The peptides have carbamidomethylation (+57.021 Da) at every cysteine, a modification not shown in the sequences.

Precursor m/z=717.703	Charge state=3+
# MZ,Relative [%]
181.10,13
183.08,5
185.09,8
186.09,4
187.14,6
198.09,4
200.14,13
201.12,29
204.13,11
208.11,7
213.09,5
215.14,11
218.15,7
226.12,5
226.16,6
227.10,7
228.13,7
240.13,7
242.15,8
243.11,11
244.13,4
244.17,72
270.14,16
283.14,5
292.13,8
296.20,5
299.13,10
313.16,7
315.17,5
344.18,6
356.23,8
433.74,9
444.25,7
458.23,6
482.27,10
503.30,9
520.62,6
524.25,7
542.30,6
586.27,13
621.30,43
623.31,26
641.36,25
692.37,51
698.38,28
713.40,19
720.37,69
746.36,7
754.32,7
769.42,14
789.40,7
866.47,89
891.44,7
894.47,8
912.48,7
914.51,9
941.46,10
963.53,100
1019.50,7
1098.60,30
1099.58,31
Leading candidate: KNLFNNQGNASPPAGPSNVPK
P(correct): 90%
Explained intensity: 41% | Source protein: FYN-binding protein 1 (FYB1, O15117) | Residues: 36-56 | Taxon: Homo sapiens | Observed mass: 2150.087 Da | Residues whose order the peaks leave open: K1-L3, N5-S11, P16-V19, P20-K21
Matched peaks: 963.53 (y(10)); 866.47 (y(9)); 244.17 (y(2)); 698.38 (y(7)); 641.36 (y(6)); 769.42 (y(8)); 243.11 (internal-GNA); 299.13 (internal-PSN); 482.27 (y(10)++); 503.30 (b(4)); 433.74 (y(9)++); 356.23 (b(3)); 524.25 (internal-PAGPSN); 226.16 (y(2)-H2O); 226.12 (b(2)-NH3)

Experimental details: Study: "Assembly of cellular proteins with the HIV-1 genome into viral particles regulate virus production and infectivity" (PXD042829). The sample was prepared from Homo sapiens. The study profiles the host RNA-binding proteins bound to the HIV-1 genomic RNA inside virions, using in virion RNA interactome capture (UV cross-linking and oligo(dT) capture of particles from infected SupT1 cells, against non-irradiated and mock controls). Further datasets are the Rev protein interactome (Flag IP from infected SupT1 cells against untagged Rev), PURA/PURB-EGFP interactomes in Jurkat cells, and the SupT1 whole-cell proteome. Experimental condition: strain: SupT1; material: whole-cell lysate; dataset: whole-cell proteome. The protease used was trypsin. Instrument: Q Exactive. Fragments with a clear isotope pattern were recalculated as singly charged ions.